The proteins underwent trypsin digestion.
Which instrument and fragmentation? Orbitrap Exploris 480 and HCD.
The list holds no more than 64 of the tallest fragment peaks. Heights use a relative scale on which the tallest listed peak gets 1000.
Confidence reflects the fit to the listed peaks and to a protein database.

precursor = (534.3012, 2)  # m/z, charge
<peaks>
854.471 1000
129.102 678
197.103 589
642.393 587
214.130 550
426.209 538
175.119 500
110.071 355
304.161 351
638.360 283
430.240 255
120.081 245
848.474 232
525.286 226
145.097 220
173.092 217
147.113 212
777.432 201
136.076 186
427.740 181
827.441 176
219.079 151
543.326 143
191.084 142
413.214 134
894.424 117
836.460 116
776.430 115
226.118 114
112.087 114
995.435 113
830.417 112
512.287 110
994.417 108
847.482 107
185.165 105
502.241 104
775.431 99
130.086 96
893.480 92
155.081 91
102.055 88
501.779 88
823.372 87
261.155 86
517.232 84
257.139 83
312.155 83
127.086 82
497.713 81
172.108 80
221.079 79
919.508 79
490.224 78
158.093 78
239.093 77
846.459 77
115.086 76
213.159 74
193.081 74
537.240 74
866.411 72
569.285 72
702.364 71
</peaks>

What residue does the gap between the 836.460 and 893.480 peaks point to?
Difference 57.020, in line with glycine (G) (residue mass 57.021).

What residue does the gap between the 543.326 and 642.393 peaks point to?
Gap 99.067: valine (V), residue mass 99.068.

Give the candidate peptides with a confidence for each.
- GRPDVLPTGR (99%)

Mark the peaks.
m/z 112.087: immonium R-NH3
m/z 158.093: y1-NH3
m/z 175.119: y1
m/z 185.165: internal VL-CO
m/z 197.103: b2-NH3
m/z 213.159: internal VL
m/z 214.130: b2
m/z 312.155: internal PDV
m/z 413.214: y4-NH3
m/z 426.209: b4
m/z 427.740: y8 2+
m/z 430.240: y4
m/z 543.326: y5
m/z 638.360: b6
m/z 642.393: y6
m/z 836.460: b8
m/z 854.471: y8
m/z 893.480: b9

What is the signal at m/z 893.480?
Ion b9 is the peak at m/z 893.480: the first 9 residues (GRPDVLPTG), charge 1+.